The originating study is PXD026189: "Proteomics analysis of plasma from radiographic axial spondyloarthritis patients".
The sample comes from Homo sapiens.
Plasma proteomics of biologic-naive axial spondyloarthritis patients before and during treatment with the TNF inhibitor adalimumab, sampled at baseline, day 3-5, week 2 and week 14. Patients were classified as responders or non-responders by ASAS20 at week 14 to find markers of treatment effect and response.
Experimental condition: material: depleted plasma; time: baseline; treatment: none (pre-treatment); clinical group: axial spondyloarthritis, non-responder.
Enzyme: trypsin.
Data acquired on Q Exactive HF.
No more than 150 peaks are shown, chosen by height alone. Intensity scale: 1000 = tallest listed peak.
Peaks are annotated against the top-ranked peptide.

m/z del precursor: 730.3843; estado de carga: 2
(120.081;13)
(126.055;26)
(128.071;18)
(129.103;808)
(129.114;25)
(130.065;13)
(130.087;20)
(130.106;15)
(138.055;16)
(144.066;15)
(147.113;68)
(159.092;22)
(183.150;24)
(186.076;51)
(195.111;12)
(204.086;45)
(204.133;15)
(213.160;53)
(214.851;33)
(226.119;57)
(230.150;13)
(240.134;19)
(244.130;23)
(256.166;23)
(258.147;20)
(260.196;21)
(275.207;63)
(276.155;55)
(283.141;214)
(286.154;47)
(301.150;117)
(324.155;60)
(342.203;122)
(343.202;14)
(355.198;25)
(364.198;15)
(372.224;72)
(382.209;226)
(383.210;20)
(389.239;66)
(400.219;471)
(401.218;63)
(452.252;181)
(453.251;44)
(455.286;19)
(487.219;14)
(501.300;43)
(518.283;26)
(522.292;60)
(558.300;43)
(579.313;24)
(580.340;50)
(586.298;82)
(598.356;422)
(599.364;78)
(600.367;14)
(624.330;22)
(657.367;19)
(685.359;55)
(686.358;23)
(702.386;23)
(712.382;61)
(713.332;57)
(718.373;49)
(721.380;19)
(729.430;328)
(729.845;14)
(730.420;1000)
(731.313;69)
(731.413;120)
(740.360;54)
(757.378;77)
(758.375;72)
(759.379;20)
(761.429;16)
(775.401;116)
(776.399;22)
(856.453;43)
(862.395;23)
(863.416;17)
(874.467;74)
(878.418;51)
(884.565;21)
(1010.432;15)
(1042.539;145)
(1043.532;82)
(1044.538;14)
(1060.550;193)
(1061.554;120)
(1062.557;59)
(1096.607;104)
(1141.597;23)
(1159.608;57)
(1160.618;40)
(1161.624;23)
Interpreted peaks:
y1 +K	147.11
y2 +I	260.20
y3 +E	389.24
y9	1060.55
y10 +V	1159.61
b2 +KN[Deamidated]	244.13
b3 +G	301.15
b4 +V	400.22
y1-18	129.10
y1-17	130.09
y9-18	1042.54
y10-18	1141.60
b2-18	226.12
b3-18	283.14
b4-18	382.21
a4	372.22
parent-18^2+	721.38
b4-18 13C	383.21
y9 13C	1061.55
y9 13C2	1062.56
y10 13C	1160.62
y10 13C2	1161.62
Leading candidate: KN[Deamidated]GVN[Deamidated]EAKIDEIK (90%)
Chemical formula: C62H106N16O24
Monoisotopic mass: 1458.7566 Da
Explained intensity: 38%
Bond coverage: 6 of 12
Source protein: Tumor necrosis factor receptor superfamily member 6 (FAS, P25445)
Stretches of unproven order: K1-N2, N5-D10